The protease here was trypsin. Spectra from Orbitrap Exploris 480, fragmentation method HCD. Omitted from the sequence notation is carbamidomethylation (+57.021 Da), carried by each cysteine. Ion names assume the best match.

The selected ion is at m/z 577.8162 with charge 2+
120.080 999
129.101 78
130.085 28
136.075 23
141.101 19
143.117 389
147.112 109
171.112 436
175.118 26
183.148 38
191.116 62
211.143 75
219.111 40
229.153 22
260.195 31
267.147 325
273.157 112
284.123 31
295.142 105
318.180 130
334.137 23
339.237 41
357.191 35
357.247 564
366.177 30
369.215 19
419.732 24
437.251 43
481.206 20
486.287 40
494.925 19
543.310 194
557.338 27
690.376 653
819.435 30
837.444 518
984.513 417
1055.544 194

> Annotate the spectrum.
120.080 is immonium F; 129.101 is y1-H2O+; 130.085 is y1-NH3+; 143.117 is a2+; 147.112 is y1+; 171.112 is b2+; 183.148 is internal PL-CO; 191.116 is internal AF-CO; 211.143 is internal PL; 219.111 is internal AF; 260.195 is y2+; 267.147 is internal FF-CO; 284.123 is internal GEP; 295.142 is internal FF; 318.180 is b3+; 334.137 is internal FGE; 339.237 is y3-H2O+; 357.247 is y3+; 366.177 is internal AFF; 481.206 is internal FFGE; 486.287 is y4+; 543.310 is y5+; 690.376 is y6+; 819.435 is y7-H2O+; 837.444 is y7+; 984.513 is y8+; 1055.544 is y9+

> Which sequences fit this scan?
VAFFFGEPLK
Confidence in the match: 0.99